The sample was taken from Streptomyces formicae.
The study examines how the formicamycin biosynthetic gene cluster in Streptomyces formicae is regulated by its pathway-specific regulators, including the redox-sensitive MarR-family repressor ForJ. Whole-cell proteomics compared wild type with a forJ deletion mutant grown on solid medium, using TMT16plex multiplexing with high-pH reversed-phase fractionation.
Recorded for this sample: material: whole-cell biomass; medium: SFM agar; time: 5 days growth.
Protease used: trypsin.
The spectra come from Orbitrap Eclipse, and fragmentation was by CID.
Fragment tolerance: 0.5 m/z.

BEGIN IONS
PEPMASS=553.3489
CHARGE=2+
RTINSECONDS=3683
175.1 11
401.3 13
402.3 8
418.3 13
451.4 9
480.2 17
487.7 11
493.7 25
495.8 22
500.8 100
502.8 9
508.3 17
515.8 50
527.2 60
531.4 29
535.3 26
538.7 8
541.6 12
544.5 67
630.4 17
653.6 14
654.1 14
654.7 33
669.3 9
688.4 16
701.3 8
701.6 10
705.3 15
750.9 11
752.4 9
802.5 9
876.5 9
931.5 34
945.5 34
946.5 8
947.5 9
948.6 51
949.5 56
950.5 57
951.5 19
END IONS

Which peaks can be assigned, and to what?
175.1 y1+ +R, 688.4 y6+, 418.3 b1+ +(+304.21)-L, 531.4 b2+ +I, 630.4 b3+ +V, 701.6 b4+ +A, 802.5 b5+ +T, 931.5 b6+ +E, 544.5 precursor-H2O++

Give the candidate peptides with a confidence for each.
(+304.21)-LIVATER
How sure: confident

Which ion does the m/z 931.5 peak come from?
The peak at m/z 931.5 belongs to b6+, i.e. the first 6 residues (LIVATE), charge 1+.